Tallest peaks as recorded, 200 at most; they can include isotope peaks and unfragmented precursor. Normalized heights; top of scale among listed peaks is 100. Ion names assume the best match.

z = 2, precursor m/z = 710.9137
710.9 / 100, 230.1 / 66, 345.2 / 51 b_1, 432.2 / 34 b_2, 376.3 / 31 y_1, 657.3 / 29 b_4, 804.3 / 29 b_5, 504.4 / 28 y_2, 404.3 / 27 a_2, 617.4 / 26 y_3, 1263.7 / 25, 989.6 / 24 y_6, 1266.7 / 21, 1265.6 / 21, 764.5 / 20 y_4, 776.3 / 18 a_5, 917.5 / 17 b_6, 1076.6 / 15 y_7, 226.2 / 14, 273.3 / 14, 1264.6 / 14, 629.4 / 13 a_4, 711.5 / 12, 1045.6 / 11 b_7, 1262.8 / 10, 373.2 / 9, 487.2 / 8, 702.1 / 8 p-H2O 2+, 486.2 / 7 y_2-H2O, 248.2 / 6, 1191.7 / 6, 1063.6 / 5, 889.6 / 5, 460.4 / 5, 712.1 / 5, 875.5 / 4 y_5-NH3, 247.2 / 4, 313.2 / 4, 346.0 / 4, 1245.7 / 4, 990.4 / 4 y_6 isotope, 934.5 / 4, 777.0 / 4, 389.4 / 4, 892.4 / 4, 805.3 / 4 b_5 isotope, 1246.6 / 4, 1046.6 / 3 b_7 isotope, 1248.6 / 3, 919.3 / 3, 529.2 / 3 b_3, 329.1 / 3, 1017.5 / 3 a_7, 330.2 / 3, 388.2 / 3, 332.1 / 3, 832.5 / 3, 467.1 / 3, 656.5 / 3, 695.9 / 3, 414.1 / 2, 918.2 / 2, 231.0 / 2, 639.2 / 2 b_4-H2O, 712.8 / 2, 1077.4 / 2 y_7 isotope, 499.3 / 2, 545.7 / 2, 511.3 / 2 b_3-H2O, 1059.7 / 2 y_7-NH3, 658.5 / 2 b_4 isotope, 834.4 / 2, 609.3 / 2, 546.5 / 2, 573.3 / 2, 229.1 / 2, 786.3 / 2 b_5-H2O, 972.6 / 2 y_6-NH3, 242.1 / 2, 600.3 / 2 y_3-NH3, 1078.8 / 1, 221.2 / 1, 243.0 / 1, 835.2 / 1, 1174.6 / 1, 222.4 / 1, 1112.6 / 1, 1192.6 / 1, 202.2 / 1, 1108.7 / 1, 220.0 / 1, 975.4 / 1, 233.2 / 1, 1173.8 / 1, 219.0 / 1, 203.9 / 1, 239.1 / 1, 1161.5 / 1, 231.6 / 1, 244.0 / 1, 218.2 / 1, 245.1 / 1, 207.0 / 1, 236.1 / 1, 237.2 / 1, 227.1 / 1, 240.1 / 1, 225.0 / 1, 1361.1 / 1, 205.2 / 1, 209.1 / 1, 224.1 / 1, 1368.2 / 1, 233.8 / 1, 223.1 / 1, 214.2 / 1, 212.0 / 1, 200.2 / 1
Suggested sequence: [TMT6plex]-DSPQFLQK[TMT6plex]
Certainty: 99%
Modified residues: a TMT 6/10/11-plex tag on the N-terminus and a TMT 6/10/11-plex tag on K8
Calculated mass: 1419.8128 Da
Precursor mass error: +0.1 ppm
Share of listed intensity explained: 48%
Backbone bonds with an ion: 7 of 7
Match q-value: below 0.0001
Species: Mus musculus
Observed mass: 1419.813 Da

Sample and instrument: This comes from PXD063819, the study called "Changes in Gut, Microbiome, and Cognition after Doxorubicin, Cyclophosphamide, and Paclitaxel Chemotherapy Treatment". The biological source of the sample is Mus musculus. The peptides result from digestion with trypsin. Mass spectrometer: Orbitrap Eclipse. Expect fragment mass errors of up to 0.5 m/z.